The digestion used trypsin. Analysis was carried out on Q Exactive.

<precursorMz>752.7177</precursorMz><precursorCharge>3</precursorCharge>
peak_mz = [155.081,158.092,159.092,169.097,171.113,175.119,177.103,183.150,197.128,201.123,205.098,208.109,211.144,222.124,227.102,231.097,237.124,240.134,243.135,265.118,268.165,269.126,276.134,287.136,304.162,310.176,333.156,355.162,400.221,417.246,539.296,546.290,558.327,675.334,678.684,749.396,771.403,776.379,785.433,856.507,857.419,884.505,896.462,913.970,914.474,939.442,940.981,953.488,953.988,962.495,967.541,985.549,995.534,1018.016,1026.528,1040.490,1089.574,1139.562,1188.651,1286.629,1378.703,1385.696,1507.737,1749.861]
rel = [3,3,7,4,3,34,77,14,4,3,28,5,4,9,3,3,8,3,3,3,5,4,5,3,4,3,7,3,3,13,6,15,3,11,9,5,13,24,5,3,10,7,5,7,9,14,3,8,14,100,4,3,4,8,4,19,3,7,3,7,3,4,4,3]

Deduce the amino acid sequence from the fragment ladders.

The precursor's neutral mass is 2255.131 Da, given m/z 752.7177 and charge 3+.

y series (read from the C-terminus; start 19.018, water plus a proton):
y1 175.119: +156.101 = R
y2 304.162: +129.043 = E
y3 417.246: +113.084 = L/I
y4 546.290: +129.044 = E
y5 675.334: +129.044 = E
y6 776.379: +101.045 = T
y7 939.442: +163.063 = Y
y8 1040.490: +101.048 = T
y9 1139.562: +99.072 = V
y10 1286.629: +147.067 = F
y11 1385.696: +99.067 = V
From the final y ion to the full peptide (MH+): 870.44 = a gap, not read here

The b series goes from the N-terminus, and its starting value is a proton (1.007):
b2 205.098: +204.091 = a gap, perhaps F + G
b3 333.156: +128.058 = Q

Joining the ladders at b 333.156 and y 1385.696: 538.29 = a gap, not read here

These singly charged ions give only part of the sequence: <204.091>Q<538.29>VFVTYTEELER. Leu and Ile weigh the same, so both are written L.

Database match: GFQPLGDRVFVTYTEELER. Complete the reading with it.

204.091 Da is GF, whose residues add up to 204.090.
538.29 Da is PLGDR, whose residues add up to 538.286.
Calculated mass 2255.122 Da; observed 2255.131 Da.

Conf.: 99%
Assignments: 175.119 y1, 304.162 y2, 417.246 y3, 546.290 y4, 675.334 y5, 776.379 y6, 939.442 y7, 1040.490 y8, 1139.562 y9, 1286.629 y10, 1385.696 y11, 771.403 y12++, 913.970 y15++, 962.495 y16++, 1026.528 y17++, 205.098 b2, 333.156 b3, 158.092 y1-NH3, 287.136 y2-NH3, 400.221 y3-NH3, 953.988 y16-NH3++, 1018.016 y17-NH3++, 953.488 b9-NH3, 177.103 a2, 171.113 int LG, 183.150 int PL-CO, 201.123 int VT, 211.144 int PL, 231.097 int TE, 237.124 int TY-CO, 243.135 int EL, 265.118 int TY, 268.165 int PLG, 276.134 int FQ, 539.296 int PLGDR, 914.474 y15++ M+1